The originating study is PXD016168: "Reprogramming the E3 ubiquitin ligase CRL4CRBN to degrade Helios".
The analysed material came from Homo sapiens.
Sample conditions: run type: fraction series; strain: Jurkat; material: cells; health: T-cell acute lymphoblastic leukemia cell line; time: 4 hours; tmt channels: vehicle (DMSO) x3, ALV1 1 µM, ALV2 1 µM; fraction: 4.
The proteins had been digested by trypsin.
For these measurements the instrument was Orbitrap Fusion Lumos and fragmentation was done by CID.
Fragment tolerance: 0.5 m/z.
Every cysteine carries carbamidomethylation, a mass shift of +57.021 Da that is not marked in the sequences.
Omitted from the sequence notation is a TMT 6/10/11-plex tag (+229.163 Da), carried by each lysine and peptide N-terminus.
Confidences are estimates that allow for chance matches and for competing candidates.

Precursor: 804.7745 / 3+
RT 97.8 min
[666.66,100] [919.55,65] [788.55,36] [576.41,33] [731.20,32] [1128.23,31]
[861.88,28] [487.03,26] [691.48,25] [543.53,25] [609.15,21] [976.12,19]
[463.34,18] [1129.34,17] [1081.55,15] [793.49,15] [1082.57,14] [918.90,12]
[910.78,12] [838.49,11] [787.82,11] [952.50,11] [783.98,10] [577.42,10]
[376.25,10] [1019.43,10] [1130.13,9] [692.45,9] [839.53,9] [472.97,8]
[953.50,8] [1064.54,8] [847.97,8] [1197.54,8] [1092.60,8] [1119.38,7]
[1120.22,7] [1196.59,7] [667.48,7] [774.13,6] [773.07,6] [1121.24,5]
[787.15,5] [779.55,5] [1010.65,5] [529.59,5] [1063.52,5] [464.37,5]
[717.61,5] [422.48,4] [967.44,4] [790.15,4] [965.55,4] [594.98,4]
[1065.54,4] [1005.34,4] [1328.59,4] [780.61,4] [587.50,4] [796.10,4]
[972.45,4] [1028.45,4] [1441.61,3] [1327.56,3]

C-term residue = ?
That is lysine (K).

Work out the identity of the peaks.
376.25 is y1 +K | 463.34 is y2 +S | 576.41 is y3 +L | 691.48 is y4 +D | 838.49 is y5 +F | 952.50 is y6 +N | 1081.55 is y7 +E | 1196.59 is y8 +D | 1327.56 is y9 +M | 587.50 is b1 +K | 422.48 is b3^2 +QQ | 972.45 is b4 +E | 487.03 is b4^2 | 543.53 is b5^2 +L | 609.15 is b6^2 +M | 666.66 is b7^2 +D | 731.20 is b8^2 +E | 787.82 is b9^2 +N | 861.88 is b10^2 +F | 918.90 is b11^2 +D | 1019.43 is b13^2 +LS | 1063.52 is y7-H2O | 1064.54 is y7-NH3 | 464.37 is y2 isotope | 577.42 is y3 isotope | 692.45 is y4 isotope | 1065.54 is y7-NH3 isotope

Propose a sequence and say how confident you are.
KQQELMDENFDLSK
Match probability: 0.99
Not ruled out: none found

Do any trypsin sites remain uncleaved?
Missed sites: 1, after K1.

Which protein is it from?
Calcium-binding and coiled-coil domain-containing protein 2 (CALCOCO2, Q13137), residues 299 to 312.

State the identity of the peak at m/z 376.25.
m/z 376.25 is labelled y1, which refers to the last residue (K), charge 1+.

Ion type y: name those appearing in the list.
y1, y2, y3, y4, y5, y6, y7, y8 and y9.